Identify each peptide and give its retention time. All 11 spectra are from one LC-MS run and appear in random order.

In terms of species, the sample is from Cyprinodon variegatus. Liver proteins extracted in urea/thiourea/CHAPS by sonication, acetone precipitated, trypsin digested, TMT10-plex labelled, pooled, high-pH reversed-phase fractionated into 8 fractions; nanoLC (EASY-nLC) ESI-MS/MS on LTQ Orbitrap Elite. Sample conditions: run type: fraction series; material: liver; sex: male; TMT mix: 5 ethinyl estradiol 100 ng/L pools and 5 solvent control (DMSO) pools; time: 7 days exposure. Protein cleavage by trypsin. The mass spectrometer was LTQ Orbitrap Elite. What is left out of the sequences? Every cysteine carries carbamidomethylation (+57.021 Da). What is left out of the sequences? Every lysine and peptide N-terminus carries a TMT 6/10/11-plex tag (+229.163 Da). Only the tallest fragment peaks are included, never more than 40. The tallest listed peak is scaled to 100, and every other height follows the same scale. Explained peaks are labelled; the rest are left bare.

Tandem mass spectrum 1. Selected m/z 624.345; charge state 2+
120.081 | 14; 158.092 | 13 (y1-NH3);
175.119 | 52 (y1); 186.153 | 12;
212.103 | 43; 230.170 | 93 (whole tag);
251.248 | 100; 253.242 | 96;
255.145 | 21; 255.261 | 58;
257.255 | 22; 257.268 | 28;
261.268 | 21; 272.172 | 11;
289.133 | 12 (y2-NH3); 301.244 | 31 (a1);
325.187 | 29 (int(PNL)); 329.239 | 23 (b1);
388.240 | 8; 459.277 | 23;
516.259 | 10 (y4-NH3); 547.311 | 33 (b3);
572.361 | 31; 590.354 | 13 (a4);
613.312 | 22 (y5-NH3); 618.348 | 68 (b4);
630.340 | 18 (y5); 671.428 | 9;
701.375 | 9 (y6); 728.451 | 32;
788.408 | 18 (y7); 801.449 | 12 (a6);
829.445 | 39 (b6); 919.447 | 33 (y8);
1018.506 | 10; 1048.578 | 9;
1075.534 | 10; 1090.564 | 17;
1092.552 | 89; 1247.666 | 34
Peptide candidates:
1. VMSAPNLMR, confident
Probable co-eluting peptide: GTALVGFTPR (2+, m/z 624.37): y2 (272.172), b2 (388.240), b3 (459.277), b4 (572.361), b5 (671.428), b6 (728.451)
Eluted at 101.0 min

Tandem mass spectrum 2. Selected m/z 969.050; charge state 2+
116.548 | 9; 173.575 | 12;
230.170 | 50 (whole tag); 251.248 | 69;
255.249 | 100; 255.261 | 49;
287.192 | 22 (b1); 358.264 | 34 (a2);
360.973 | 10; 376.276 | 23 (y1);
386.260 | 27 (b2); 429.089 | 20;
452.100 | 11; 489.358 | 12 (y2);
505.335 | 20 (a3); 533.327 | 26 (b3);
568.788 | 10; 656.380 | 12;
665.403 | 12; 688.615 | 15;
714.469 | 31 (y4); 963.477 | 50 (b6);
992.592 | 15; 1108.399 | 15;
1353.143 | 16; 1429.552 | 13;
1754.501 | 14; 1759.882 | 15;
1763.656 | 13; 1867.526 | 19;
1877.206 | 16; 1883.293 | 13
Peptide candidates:
1. GVFWEDIFPQIK, confident
Eluted at 188.9 min

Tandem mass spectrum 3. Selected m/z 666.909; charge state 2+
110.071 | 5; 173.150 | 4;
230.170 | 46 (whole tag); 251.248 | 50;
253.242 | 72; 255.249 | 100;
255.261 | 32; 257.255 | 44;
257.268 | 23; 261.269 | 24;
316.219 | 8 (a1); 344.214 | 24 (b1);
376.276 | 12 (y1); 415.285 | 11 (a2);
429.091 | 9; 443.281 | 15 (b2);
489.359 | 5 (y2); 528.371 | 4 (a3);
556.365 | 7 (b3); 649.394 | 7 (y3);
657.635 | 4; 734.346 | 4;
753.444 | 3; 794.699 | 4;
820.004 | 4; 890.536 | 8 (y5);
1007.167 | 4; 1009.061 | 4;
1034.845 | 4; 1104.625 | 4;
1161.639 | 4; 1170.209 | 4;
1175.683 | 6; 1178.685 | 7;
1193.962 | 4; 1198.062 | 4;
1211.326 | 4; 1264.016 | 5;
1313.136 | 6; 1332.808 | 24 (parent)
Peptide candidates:
1. NVLQCLK, confident
Eluted at 106.4 min

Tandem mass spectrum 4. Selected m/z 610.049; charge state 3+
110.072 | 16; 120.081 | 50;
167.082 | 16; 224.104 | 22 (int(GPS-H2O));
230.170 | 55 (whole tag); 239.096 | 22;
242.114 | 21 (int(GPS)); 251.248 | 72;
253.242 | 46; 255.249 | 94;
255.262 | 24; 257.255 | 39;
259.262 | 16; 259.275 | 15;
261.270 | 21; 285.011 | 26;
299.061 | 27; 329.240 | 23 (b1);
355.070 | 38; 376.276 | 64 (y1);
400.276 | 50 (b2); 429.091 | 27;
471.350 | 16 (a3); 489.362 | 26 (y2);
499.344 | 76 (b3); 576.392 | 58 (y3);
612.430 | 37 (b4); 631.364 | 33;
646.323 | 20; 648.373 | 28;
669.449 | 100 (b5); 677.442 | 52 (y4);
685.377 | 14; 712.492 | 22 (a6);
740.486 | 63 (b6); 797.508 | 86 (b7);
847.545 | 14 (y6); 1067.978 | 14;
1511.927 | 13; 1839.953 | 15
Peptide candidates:
1. VAVIGAGPSGLTSIK, confident
Eluted at 130.2 min

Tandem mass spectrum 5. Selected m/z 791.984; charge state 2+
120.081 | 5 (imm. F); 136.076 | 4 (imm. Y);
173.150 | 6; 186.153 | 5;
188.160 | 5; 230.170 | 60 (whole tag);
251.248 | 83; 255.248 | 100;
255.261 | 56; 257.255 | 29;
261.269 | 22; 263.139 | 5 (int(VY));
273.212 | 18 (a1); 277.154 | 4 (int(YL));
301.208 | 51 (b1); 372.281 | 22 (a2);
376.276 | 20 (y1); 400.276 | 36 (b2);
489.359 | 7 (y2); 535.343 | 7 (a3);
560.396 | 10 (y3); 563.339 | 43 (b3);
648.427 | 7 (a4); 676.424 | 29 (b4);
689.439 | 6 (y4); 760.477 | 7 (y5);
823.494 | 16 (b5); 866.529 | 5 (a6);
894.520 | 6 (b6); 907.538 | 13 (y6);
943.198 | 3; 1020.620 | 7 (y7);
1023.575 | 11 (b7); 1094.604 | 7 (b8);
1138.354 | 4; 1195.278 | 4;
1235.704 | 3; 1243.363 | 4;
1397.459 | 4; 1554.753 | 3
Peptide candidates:
1. AVYLFAEALK, confident
Eluted at 161.5 min

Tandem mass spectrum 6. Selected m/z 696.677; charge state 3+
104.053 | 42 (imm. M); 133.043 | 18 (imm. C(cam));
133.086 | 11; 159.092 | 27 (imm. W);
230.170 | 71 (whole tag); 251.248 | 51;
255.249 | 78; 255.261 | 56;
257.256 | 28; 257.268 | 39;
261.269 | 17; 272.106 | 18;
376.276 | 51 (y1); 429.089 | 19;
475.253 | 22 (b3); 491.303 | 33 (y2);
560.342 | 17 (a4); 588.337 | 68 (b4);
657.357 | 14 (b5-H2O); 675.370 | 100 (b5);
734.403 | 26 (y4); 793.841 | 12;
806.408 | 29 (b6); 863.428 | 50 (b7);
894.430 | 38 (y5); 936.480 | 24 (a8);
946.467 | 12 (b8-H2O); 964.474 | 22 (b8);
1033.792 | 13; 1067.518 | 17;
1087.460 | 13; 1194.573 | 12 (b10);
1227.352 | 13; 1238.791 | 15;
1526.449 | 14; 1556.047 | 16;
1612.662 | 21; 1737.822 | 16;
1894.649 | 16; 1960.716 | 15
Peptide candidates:
1. GMGLSMGTMVCGWDK, confident
Eluted at 149.8 min

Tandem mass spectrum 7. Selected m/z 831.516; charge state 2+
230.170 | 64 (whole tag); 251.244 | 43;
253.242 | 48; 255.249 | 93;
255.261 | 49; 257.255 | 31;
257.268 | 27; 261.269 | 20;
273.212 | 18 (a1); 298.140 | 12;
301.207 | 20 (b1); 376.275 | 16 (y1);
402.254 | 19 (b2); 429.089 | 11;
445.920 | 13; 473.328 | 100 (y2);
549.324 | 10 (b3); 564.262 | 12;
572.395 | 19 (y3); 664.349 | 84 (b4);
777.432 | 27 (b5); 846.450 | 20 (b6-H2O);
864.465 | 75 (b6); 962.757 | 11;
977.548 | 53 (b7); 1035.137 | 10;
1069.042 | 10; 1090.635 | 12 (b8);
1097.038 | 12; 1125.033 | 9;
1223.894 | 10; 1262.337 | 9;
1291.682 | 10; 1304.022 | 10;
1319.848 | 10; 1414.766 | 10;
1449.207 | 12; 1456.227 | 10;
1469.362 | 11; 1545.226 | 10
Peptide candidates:
1. ATFDISLIVPK, confident
Eluted at 163.9 min

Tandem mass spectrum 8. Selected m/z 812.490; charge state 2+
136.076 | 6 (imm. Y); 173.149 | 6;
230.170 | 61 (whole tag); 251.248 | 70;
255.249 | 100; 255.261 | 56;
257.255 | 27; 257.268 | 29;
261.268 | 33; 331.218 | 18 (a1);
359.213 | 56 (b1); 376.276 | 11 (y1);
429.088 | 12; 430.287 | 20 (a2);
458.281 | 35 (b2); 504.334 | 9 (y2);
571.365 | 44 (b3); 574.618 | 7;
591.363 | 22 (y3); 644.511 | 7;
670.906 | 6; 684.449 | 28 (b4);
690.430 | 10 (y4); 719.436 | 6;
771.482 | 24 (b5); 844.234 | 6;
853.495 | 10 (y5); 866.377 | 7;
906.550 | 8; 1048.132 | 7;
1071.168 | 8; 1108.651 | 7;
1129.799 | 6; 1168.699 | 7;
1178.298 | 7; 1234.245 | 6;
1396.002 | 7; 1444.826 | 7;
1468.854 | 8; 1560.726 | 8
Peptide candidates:
1. EVLLSYVSQK, confident
Eluted at 130.5 min

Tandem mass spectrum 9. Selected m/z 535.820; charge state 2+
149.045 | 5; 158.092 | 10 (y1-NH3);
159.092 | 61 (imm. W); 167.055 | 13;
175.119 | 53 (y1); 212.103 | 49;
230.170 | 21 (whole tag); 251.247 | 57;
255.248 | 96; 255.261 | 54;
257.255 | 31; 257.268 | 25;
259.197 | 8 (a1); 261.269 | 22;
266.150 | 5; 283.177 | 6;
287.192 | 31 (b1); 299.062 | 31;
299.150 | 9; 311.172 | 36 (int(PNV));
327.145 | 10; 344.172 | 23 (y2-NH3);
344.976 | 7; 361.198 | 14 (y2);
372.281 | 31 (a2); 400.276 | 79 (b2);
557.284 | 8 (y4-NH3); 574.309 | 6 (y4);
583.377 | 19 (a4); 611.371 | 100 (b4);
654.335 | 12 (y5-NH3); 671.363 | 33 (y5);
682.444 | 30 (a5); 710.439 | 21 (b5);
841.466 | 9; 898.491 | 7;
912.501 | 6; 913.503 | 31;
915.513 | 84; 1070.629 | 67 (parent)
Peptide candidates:
1. GLPNVWR, confident
Eluted at 105.3 min

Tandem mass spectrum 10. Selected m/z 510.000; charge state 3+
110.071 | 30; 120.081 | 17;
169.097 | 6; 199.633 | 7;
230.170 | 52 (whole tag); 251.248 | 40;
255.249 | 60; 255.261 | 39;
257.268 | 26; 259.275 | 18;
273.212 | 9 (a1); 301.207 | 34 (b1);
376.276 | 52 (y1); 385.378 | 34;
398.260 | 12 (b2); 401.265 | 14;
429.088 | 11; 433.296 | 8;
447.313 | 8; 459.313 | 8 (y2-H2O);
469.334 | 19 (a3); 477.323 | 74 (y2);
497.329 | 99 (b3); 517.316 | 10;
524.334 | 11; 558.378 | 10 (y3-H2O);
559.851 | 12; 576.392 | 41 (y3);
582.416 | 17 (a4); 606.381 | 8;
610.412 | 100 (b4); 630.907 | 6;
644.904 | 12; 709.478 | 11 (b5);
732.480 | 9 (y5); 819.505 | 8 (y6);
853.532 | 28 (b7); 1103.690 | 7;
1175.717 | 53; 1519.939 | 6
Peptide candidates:
1. APVIVSGVVTK, confident
Eluted at 113.3 min

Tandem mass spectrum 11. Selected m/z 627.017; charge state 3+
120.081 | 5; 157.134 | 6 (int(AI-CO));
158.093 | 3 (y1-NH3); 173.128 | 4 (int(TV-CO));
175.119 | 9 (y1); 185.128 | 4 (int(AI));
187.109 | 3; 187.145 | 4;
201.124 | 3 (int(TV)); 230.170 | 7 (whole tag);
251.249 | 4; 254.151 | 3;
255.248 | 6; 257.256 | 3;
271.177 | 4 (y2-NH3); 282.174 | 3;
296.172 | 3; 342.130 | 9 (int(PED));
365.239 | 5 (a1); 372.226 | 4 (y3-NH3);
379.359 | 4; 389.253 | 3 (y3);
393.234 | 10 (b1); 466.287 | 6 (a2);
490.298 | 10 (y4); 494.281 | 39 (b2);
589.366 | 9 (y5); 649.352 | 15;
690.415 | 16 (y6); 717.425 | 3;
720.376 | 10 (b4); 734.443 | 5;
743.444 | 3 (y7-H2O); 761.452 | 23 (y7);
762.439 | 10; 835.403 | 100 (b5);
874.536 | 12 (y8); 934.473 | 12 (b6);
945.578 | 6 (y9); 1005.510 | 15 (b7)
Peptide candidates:
1. YTPEDVAIATVTTLR, confident
Eluted at 158.8 min